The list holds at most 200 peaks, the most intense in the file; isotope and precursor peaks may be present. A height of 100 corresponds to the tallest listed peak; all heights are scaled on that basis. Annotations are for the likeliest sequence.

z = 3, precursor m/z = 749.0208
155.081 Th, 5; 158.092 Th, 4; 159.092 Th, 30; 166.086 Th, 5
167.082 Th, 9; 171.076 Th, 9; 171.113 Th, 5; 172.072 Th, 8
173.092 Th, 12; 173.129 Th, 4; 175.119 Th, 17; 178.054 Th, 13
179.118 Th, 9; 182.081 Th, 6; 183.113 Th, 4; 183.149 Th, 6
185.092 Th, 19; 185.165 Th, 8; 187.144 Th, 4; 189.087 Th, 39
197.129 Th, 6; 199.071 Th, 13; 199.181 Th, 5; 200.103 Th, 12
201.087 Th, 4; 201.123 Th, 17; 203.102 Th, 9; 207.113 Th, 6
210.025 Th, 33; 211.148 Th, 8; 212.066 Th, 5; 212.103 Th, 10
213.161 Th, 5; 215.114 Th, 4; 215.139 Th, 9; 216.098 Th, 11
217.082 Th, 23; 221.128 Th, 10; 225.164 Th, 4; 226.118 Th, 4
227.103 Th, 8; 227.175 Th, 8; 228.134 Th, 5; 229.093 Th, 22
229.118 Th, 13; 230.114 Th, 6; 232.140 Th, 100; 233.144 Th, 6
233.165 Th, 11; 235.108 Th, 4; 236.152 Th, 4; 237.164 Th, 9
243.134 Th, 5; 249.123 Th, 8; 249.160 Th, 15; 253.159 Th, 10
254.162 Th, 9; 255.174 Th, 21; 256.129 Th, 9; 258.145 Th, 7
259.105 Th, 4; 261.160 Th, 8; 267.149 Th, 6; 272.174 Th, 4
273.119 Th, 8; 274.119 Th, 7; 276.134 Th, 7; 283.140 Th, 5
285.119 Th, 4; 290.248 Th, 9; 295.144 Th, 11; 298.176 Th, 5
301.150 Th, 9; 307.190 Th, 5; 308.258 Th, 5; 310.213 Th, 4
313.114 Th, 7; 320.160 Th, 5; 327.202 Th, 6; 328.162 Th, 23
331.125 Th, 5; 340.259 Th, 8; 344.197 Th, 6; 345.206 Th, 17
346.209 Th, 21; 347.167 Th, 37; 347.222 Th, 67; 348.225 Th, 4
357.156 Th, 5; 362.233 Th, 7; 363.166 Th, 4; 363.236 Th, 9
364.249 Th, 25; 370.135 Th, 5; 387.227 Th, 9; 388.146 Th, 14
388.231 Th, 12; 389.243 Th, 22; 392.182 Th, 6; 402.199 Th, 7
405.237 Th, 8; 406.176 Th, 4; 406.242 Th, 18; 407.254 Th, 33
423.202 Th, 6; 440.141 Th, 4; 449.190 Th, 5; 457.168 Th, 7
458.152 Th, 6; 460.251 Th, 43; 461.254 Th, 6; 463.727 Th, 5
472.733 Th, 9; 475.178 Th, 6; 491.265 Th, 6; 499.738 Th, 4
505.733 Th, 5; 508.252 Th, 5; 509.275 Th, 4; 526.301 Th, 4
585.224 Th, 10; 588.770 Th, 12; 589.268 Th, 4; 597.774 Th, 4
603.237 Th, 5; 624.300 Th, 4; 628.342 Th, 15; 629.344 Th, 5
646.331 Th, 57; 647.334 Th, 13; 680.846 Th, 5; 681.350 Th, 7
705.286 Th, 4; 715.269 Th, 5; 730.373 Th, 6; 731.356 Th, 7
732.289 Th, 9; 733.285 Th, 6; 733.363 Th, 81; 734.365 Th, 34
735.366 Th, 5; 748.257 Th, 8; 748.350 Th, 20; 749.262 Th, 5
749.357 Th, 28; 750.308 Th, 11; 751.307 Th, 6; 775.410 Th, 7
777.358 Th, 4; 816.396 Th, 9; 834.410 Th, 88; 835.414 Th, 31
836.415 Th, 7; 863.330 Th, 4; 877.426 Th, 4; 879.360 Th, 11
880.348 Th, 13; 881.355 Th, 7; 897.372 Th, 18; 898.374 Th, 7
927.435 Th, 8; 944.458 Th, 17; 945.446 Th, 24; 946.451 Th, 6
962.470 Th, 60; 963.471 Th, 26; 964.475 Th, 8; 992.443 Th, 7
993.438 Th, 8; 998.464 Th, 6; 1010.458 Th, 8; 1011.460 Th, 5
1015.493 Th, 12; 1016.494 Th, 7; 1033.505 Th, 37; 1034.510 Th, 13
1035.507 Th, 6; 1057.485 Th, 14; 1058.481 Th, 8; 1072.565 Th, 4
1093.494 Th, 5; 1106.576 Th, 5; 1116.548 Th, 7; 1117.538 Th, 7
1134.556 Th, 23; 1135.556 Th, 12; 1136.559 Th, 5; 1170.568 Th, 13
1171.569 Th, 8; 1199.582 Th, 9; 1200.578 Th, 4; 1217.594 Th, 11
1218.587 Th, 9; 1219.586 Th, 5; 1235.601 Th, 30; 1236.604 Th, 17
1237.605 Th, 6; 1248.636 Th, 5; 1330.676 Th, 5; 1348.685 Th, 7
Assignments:
| m/z | ion |
|---|---|
| 175.119 | y1+ |
| 232.140 | y2+ |
| 347.167 | y3+ |
| 460.251 | y4+ |
| 646.331 | y5+ |
| 733.363 | y6+ |
| 834.410 | y7+ |
| 962.470 | y8+ |
| 1033.505 | y9+ |
| 1134.556 | y10+ |
| 1235.601 | y11+ |
| 1348.685 | y12+ |
| 217.082 | b2+ |
| 331.125 | b3+ |
| 388.146 | b4+ |
| 475.178 | b5+ |
| 603.237 | b6+ |
| 897.372 | b8+ |
| 1010.458 | b9+ |
| 158.092 | y1-NH3+ |
| 215.114 | y2-NH3+ |
| 816.396 | y7-H2O+ |
| 944.458 | y8-H2O+ |
| 945.446 | y8-NH3+ |
| 472.733 | y8-H2O++ |
| 1015.493 | y9-H2O+ |
| 508.252 | y9-H2O++ |
| 1116.548 | y10-H2O+ |
| 1217.594 | y11-H2O+ |
| 1330.676 | y12-H2O+ |
| 877.426 | y15-NH3++ |
| 199.071 | b2-H2O+ |
| 313.114 | b3-H2O+ |
| 370.135 | b4-H2O+ |
| 457.168 | b5-H2O+ |
| 458.152 | b5-NH3+ |
| 585.224 | b6-H2O+ |
| 732.289 | b7-H2O+ |
| 879.360 | b8-H2O+ |
| 880.348 | b8-NH3+ |
| 992.443 | b9-H2O+ |
| 993.438 | b9-NH3+ |
| 1093.494 | b10-H2O+ |
| 189.087 | a2+ |
| 155.081 | internal TA-H2O |
| 172.072 | internal NG |
| 173.092 | internal TA |
| 185.092 | internal TT-H2O |
| 187.144 | internal IT-CO |
| 197.129 | internal IT-H2O |
| 200.103 | internal AQ |
| 201.123 | internal LD-CO |
| 203.102 | internal TT |
| 212.103 | internal QT-H2O |
| 215.139 | internal IT |
| 216.098 | internal TN |
| 229.118 | internal LD |
| 230.114 | internal QT |
| 233.165 | internal FI-CO |
| 259.105 | internal NGS |
| 261.160 | internal FI |
| 267.149 | internal FF-CO |
| 273.119 | internal TNG |
| 274.119 | internal SW |
| 276.134 | internal QF |
| 283.140 | internal TAQ-H2O |
| 295.144 | internal FF |
| 301.150 | internal TAQ |
| 363.166 | internal SQF |
| 387.227 | internal ITTA |
| 402.199 | internal TTAQ |
| 423.202 | internal QFF |
| 509.275 | internal FFIT |
| 159.092 | imm(W) |
| 233.144 | y2+ isotope |
| 461.254 | y4+ isotope |
| 647.334 | y5+ isotope |
| 734.365 | y6+ isotope |
| 735.366 | y6+ 2nd isotope |
| 835.414 | y7+ isotope |
| 836.415 | y7+ 2nd isotope |
| 881.355 | b8-NH3+ isotope |
| 898.374 | b8+ isotope |
| 946.451 | y8-NH3+ isotope |
| 963.471 | y8+ isotope |
| 964.475 | y8+ 2nd isotope |
| 1011.460 | b9+ isotope |
| 1016.494 | y9-H2O+ isotope |
| 1034.510 | y9+ isotope |
| 1035.507 | y9+ 2nd isotope |
| 1135.556 | y10+ isotope |
| 1136.559 | y10+ 2nd isotope |
| 1218.587 | y11-H2O+ isotope |
| 1219.586 | y11-H2O+ 2nd isotope |
| 1236.604 | y11+ isotope |
| 1237.605 | y11+ 2nd isotope |
Suggested sequence: DTNGSQFFITTAQTSWLDGR, very high
Mods: none; Chemical formula: C98H145N27O34; Theoretical neutral mass: 2244.0447 Da; Precursor error: -1.8 ppm; Bonds covered: 17 of 19; Taxon: Porites lobata; Observed mass: 2244.041 Da; Stretches of unproven order: D1-T2

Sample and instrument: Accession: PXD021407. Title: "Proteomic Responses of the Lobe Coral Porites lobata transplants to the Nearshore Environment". This sample is of Porites lobata origin. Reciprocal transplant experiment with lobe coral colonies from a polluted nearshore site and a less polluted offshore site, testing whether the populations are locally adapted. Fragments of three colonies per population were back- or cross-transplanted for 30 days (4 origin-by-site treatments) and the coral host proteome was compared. Conditions of this sample: material: coral fragment; extract: host S9 post-mitochondrial protein fraction, tryptic digest. The enzyme used for digestion was trypsin. Tandem mass spectra were obtained on Q Exactive by means of HCD fragmentation.